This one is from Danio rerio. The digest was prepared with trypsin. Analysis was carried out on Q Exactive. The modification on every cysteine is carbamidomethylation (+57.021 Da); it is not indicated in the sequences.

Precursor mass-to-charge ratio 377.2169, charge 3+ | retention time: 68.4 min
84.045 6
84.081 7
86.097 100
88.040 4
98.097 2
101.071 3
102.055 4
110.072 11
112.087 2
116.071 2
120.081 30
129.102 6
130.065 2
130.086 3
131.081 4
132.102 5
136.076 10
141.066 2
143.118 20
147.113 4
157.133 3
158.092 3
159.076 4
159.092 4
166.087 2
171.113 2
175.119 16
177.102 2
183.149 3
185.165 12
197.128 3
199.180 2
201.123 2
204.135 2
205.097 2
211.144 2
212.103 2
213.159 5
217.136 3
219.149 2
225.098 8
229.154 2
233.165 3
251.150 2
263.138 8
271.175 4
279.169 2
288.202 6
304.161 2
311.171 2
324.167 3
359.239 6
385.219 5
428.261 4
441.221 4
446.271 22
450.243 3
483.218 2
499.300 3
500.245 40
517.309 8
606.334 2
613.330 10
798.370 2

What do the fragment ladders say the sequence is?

Precursor m/z 377.2169 at 3+ works out to 1128.629 Da neutral mass.

y-ion ladder, read starting at the C-terminus, from H2O plus a proton (19.018):
y1 175.119: +156.101 = R
y2 288.202: +113.083 = L/I
y3 359.239: +71.037 = A
y4 446.271: +87.032 = S
y5 517.309: +71.038 = A
The last y ion falls 612.33 short of MH+, which corresponds to a gap that this step does not resolve

b ions: N-terminus first, starting mass one proton (1.007):
b ion 385.219: +384.212 = a gap that this step does not resolve
b ion 500.245: +115.026 = D
b ion 613.330: +113.085 = L/I

Putting the steps together: <384.212>DLASALR. This is not a full sequence. L stands for leucine or isoleucine, which have the same mass.

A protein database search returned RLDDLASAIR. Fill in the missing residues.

- RLD: calculated 384.212, observed 384.212
Peptide mass: 1128.625 Da (calculated).

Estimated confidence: near certain
Peak annotations:
86.097: immonium L/I
88.040: immonium D
112.087: immonium R-NH3
131.081: int(AS-CO)
141.066: int(AS-H2O)
158.092: y(1)-NH3
159.076: int(AS)
175.119: y(1)
271.175: y(2)-NH3
288.202: y(2)
359.239: y(3)
385.219: b(3)
428.261: y(4)-H2O
446.271: y(4)
483.218: b(4)-NH3
499.300: y(5)-H2O
500.245: b(4)
517.309: y(5)
613.330: b(5)